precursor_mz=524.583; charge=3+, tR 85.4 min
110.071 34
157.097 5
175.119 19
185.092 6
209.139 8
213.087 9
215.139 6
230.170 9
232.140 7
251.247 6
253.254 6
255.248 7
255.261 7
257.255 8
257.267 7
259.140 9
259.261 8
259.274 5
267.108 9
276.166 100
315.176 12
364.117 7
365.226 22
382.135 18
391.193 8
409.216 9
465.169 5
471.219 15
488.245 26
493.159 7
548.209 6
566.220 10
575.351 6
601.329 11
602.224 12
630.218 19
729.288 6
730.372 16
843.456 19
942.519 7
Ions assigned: {"immonium H": 110.071, "y1": 175.119, "b2-CH4SO": 185.092, "internal PD": 213.087, "y2-NH3": 259.140, "internal EH": 267.108, "y2": 276.166, "b3": 364.117, "internal DEH": 382.135, "y3": 391.193, "y4-NH3": 471.219, "y4": 488.245, "b4": 493.159, "b5-CH4SO": 566.220, "y5": 601.329, "a5": 602.224, "b5": 630.218, "b6": 729.288, "y6": 730.372, "y7": 843.456, "y8": 942.519}
Leading candidate: TM[+15.9949]DEHVIELPDTR
P(correct): 0.99
Share of listed intensity explained: 71%; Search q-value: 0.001; Organism: Mytilus galloprovincialis

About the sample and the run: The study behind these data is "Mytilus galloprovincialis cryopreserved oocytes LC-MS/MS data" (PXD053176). Organism(s): Mytilus galloprovincialis. Conditions of this sample: material: oocytes; multiplexed conditions: seawater control, DMSO 1.5 M, ethylene glycol 1.5 M, each cryoprotectant with flash freezing or monitored slow freezing; fraction: 1. Enzymatic digestion was performed using trypsin. Tandem mass spectra were obtained on LTQ Orbitrap Elite.